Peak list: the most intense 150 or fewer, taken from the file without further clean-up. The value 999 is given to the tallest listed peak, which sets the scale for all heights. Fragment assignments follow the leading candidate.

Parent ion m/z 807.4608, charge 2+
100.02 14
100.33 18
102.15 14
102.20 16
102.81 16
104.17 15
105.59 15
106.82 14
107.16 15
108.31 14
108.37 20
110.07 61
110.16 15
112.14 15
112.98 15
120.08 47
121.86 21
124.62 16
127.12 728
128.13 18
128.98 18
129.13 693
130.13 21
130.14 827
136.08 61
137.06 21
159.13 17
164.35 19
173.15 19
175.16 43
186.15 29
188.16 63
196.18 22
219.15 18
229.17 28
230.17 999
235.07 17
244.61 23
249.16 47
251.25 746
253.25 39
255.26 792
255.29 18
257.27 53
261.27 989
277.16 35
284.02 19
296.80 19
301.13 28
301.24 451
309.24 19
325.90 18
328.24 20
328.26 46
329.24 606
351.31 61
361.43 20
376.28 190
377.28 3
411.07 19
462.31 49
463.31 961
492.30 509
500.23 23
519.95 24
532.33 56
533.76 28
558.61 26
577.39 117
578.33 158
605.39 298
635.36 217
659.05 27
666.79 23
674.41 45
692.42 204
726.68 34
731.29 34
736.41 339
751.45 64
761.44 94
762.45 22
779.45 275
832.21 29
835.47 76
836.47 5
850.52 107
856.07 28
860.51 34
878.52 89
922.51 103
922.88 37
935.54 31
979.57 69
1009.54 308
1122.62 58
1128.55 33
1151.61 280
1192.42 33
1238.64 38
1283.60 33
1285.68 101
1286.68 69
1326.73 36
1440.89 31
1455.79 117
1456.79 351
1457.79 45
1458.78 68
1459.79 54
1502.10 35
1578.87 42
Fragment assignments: 127.12 reporter ion, 128.13 reporter ion, 129.13 reporter ion, 130.13 reporter ion, 130.14 reporter ion, 136.08 Y immonium, 230.17 tag ion, 249.16 internal-YI-28, 277.16 internal-YI, 301.24 a1, 329.24 b1, 376.28 y1, 377.28 y1 M+1, 463.31 y2, 492.30 b2, 577.39 a3, 578.33 y3, 605.39 b3, 635.36 y4, 674.41 b4-18, 692.42 b4, 736.41 y5, 751.45 a5, 761.44 b5-18, 762.45 b5-18 M+1, 779.45 b5, 835.47 y6, 836.47 y6 M+1, 850.52 a6, 860.51 b6-18, 878.52 b6, 922.51 y7, 979.57 b7, 1009.54 y8, 1122.62 y9, 1151.61 b9, 1238.64 b10, 1285.68 y10, 1286.68 y10 M+1
Likeliest peptide: (tmt)-VYISSVTGN(deam)SK(tmt)
Probability: 99%
Next best: n/a
Modifications: a TMT 6/10/11-plex tag on the N-terminus, deamidation on N9 and a TMT 6/10/11-plex tag on K11
Elemental formula: C66[13C]8H122N14[15N]2O23
Mass error: -0.5 ppm
Backbone bonds with an ion: 10 of 10
Source protein: SH3 domain-binding glutamic acid-rich protein (MGAL_10B067948, A0A8B6E8T3)
Residues: 5-15
Species: Mytilus galloprovincialis
Order not shown by the fragments: none

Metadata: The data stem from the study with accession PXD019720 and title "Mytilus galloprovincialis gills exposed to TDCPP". Source organism: Mytilus galloprovincialis. Sample conditions: run type: fraction series; material: gills; mixed conditions: control, solvent control (acetone) and TDCPP 10 µg/L at 7 and 28 days; extract: high pH reversed-phase peptide fraction; fraction: fraction 5. enzyme=trypsin. Instrument of acquisition: LTQ Orbitrap Elite.